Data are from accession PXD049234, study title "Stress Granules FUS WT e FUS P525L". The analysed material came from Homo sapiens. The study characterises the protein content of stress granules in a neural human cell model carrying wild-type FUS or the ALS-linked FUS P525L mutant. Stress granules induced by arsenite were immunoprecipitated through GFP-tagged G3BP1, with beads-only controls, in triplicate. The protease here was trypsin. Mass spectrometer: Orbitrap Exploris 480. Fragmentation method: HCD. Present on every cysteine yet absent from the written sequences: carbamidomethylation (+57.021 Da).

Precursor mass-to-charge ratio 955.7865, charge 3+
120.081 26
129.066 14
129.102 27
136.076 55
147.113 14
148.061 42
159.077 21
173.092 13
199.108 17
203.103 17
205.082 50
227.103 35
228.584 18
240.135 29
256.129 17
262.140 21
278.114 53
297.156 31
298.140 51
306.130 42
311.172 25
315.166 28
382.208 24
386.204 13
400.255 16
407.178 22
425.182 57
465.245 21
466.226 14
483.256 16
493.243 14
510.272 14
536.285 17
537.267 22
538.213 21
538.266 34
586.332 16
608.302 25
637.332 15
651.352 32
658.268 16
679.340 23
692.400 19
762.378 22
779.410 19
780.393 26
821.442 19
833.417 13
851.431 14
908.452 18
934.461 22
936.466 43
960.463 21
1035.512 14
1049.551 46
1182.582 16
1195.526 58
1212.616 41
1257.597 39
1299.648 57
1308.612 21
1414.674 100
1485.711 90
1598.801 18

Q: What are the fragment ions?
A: y1 (148.061) | y2 (205.082) | y3 (306.130) | y4 (407.178) | y11 (960.463) | y14 (1257.597) | b2 (278.114) | b3 (425.182) | b4 (538.266) | b5 (651.352) | b6 (779.410) | b7 (908.452) | b10 (1195.526) | b11 (1308.612) | b6-NH3 (762.378) | a4 (510.272) | APA internal (240.135) | PEA internal (298.140) | APAA internal (311.172) | AAAT internal (315.166) | PAAAA internal (382.208) | PAAAAT internal (483.256) | PEAPAA internal (537.267) | imm. F (120.081) | imm. Y (136.076)

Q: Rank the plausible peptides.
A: YNFLLQEDGDLAGATPEAPAAAATATTGE
ID confidence: 99%

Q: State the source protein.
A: Zinc finger CCCH domain-containing protein 7B (ZC3H7B, Q9UGR2), residues 949 to 977.

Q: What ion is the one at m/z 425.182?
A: m/z 425.182 corresponds to b3, i.e. the first 3 residues (YNF), charge 1+.

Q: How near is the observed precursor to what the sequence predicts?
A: A theoretical m/z of 955.7857 puts the error at +0.9 ppm.

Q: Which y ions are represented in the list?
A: y1, y2, y3, y4, y11 and y14.